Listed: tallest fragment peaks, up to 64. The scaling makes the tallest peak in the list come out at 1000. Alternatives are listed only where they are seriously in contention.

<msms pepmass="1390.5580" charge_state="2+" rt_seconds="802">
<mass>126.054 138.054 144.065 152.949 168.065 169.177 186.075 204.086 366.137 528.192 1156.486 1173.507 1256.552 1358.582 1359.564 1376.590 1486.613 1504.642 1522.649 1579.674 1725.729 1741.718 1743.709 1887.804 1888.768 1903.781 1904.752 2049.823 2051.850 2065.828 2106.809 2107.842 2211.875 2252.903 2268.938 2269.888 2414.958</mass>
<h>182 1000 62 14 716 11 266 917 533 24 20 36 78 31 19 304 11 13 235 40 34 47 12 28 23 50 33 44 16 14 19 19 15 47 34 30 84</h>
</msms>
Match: unknown

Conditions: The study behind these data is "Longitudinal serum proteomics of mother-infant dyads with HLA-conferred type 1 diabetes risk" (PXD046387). The origin of the sample is Homo sapiens. Recorded for this sample: material: cord blood serum; clinical group: HLA-conferred type 1 diabetes risk; time: birth. Digestion protease: trypsin. Measured on Q Exactive HF (HCD).